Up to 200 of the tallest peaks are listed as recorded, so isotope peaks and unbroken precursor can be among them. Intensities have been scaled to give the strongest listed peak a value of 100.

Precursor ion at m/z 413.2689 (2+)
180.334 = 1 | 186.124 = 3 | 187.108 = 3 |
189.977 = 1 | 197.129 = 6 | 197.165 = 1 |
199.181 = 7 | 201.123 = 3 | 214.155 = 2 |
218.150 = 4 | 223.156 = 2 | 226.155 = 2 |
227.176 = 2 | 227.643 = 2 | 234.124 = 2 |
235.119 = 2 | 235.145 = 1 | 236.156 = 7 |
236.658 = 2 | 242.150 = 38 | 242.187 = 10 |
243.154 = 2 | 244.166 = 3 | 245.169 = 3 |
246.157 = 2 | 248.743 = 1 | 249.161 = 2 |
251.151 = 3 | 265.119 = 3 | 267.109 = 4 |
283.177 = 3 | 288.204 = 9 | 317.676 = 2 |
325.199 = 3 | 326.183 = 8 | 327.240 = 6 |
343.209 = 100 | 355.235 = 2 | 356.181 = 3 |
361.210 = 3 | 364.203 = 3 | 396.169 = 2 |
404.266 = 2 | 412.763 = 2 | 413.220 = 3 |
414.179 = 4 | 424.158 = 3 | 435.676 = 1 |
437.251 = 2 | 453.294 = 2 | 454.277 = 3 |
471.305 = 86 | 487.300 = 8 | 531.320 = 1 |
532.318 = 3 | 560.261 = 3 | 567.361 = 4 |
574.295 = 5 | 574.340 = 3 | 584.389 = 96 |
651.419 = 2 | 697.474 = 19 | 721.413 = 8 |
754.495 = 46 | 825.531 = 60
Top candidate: AGLLKPAR - 99%
Mods: none; Molecular formula: C37H68N12O9; Theoretical neutral mass: 824.5232 Da; Matched intensity: 81%; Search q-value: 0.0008; Taxon: Saccharomyces cerevisiae
Annotation: y3 at 343.21, y5 at 584.39, y4 at 471.31, precursor at 825.53, y7 at 754.50, b3 at 242.15, y6 at 697.47, LK internal at 242.19, y3-NH3 at 326.18, LL-CO internal at 199.18, y4²⁺ at 236.16, a4 at 327.24, y5-NH3 at 567.36, y4-NH3 at 454.28, y3-H2O at 325.20, y2 at 246.16, y4-NH3²⁺ at 227.64, a3 at 214.16, b4 at 355.24, b3 M+1 at 243.15, KP internal at 226.16, y4-H2O at 453.29, LL internal at 227.18, precursor-H2O²⁺ at 404.27, b7 at 651.42, y4²⁺ M+1 at 236.66

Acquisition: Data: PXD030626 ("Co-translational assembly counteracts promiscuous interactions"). Species: Saccharomyces cerevisiae. Enzyme used for proteolysis: trypsin. Acquisition was done on Orbitrap Fusion Lumos. Peaks come from MaxQuant's processed lists, in which most multiply charged fragments are given as 1+.